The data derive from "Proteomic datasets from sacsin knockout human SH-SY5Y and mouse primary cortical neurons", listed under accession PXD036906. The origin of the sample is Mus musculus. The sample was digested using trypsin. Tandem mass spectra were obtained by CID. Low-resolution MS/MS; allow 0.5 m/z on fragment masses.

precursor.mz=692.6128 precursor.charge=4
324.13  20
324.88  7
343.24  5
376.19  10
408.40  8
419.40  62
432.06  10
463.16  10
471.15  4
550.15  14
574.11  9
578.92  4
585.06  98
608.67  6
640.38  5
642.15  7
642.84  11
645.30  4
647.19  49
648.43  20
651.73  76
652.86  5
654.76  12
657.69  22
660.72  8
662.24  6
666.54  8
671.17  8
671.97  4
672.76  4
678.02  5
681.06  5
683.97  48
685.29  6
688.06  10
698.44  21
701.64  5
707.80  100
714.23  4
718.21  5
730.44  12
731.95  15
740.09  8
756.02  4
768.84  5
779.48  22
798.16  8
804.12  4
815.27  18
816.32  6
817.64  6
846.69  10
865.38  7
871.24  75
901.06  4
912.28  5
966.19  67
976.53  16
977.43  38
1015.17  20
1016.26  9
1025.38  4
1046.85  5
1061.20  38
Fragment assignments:
  376.19 y1+ +K[+229.1629]
  463.16 y2+ +S
  550.15 y3+ +S
  647.19 y4+ +P
  324.13 y4++
  718.21 y5+ +A
  815.27 y6+ +P
  408.40 y6++
  966.19 y7+ +E[+21.9819]
  654.76 y11++
  585.06 y13+++ +SK[+229.1629]
  731.95 y18+++
  432.06 b2+ +[+229.1629]-SD
  574.11 b4+ +AA
  671.17 b5+ +P
  1015.17 b9+
  730.44 b11++ +SK[+229.1629]
  1025.38 b17++
  1061.20 b18++ +A
  688.06 precursor-H2O++++
  671.97 b5+ isotope
  816.32 y6+ isotope
  1016.26 b9+ isotope
What it could be:
- [+229.1629]-SDAAPAASDSK[+229.1629]PSSAEPAPSSK[+229.1629] with a sodium ion in place of a proton (+21.982 Da) (unlocalised)	90%
Source protein: Brain acid soluble protein 1 (Basp1, Q91XV3)
Residues: 160-181
Protein's organism: Mus musculus
Neutral mass: 2766.422 Da